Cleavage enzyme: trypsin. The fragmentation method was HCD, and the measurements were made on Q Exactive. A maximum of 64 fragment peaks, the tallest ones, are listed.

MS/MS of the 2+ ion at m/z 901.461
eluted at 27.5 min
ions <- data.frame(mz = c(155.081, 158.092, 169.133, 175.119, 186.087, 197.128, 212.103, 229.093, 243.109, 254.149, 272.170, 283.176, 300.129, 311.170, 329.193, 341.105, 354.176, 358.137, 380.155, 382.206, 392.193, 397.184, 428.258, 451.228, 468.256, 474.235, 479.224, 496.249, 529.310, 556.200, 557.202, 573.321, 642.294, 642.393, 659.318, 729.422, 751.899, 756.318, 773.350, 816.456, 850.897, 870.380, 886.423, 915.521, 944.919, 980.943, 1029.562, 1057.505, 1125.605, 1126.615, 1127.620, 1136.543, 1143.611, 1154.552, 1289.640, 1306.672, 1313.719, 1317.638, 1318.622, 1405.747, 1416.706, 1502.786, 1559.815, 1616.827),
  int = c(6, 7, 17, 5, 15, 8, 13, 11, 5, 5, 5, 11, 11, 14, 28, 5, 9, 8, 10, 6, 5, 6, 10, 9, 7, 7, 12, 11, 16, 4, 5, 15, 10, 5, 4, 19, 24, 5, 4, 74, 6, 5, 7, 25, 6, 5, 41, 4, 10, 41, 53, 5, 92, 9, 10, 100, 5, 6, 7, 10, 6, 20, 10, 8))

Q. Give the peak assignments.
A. 175.119 = y1 +R | 272.170 = y2 +P | 329.193 = y3 +G | 428.258 = y4 +V | 529.310 = y5 +T | 642.393 = y6 +L | 729.422 = y7 +S | 816.456 = y8 +S | 915.521 = y9 +V | 1029.562 = y10 +N | 1143.611 = y11 +N | 1306.672 = y12 +Y | 1405.747 = y13 +V | 1502.786 = y14 +P | 751.899 = y14^2 | 1559.815 = y15 +G | 1616.827 = y16 +G | 186.087 = b2 +NA | 243.109 = b3 +G | 300.129 = b4 +G | 397.184 = b5 +P | 496.249 = b6 +V | 659.318 = b7 +Y | 773.350 = b8 +N | 1125.605 = y11-H2O | 1289.640 = y12-NH3 | 380.155 = b5-NH3 | 479.224 = b6-NH3 | 642.294 = b7-NH3 | 756.318 = b8-NH3 | 870.380 = b9-NH3 | 158.092 = a2 | 468.256 = a6 | 155.081 = int(GP) | 169.133 = int(PV-CO) | 197.128 = int(PV) | 212.103 = int(GGP) | 229.093 = int(NN) | 254.149 = int(GPV) | 311.170 = int(GGPV) | 474.235 = int(PVYN)

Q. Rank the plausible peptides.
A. NAGGPVYNNVSSLTVGPR (confident, 99%)